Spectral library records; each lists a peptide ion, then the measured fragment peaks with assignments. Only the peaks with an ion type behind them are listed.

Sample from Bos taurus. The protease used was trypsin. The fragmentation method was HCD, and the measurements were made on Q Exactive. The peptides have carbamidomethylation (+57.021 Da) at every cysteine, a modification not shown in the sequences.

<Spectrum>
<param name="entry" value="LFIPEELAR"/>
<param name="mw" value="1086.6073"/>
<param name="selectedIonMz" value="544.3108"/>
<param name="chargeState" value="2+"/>
<mz>158.094 175.119 233.165 261.159 357.692 414.233 488.281 617.319 714.378 827.461 974.534</mz>
<rel>4 4 39 53 24 4 7 7 100 17 4</rel>
<ion>"y1-NH3" "y1" "a2" "b2" "y6++" "y7++" "y4" "y5" "y6" "y7" "y8"</ion>
</Spectrum>
Estimated confidence: high, 99%

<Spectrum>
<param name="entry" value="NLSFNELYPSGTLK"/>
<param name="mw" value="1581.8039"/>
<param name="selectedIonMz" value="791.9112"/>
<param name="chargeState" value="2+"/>
<mz>147.113 200.139 228.135 297.157 602.351 765.416 878.503 1121.577 1250.652 1268.650 1355.686 1356.691</mz>
<rel>24 75 59 25 100 47 33 33 25 26 35 38</rel>
<ion>"y1" "a2" "b2" "b3-H2O" "y6" "y7" "y8" "y10" "y11-H2O" "y11" "y12" "y12 isotope"</ion>
</Spectrum>
Estimated confidence: high, 99%